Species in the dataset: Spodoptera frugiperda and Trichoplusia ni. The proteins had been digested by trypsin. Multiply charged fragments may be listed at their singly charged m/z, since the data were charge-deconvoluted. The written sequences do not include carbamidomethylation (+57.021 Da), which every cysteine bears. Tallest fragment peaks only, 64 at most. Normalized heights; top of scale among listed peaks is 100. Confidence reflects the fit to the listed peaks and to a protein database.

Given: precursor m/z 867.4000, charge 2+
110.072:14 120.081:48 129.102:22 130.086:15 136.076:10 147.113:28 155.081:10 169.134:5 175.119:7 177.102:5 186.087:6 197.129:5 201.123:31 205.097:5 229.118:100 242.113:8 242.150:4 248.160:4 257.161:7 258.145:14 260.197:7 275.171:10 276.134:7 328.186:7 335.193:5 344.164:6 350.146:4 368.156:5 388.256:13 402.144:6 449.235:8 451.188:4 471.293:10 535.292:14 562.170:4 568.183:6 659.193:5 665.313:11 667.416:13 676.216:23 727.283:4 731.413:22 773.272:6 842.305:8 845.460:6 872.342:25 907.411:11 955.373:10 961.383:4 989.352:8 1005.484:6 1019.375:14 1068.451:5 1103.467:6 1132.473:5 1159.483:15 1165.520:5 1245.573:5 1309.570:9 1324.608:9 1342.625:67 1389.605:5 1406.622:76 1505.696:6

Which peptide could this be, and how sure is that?
1. VEVPGSCCNPVM[+15.9949]LQK | fairly confident, 90%

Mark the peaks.
  129.102 y1-H2O
  130.086 y1-NH3
  147.113 y1
  155.081 int. PG
  169.134 int. VP-CO
  197.129 int. VP
  201.123 a2
  229.118 b2
  242.113 int. PGS
  242.150 int. LQ
  257.161 y2-H2O
  258.145 y2-NH3
  275.171 y2
  328.186 b3
  344.164 int. PVM[+15.9949]
  388.256 y3
  402.144 int. PGSC
  471.293 y4-CH4SO
  535.292 y4
  667.416 y6-CH4SO
  676.216 int. PGSCCN
  731.413 y6
  845.460 y7
  1005.484 y8
  1165.520 y9
  1245.573 y11-CH4SO
  1309.570 y11
  1342.625 y12-CH4SO
  1389.605 y12-NH3
  1406.622 y12
  1505.696 y13

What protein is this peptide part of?
peptidylamidoglycolate lyase (SFRICE_013267, A0A2H1WA59, Spodoptera frugiperda), residues 1095 to 1109 (shared; other genes: 1).

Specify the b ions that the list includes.
b2 and b3.

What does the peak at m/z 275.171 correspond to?
The ion observed at m/z 275.171 is y2. It represents the last 2 residues (QK), charge 1+.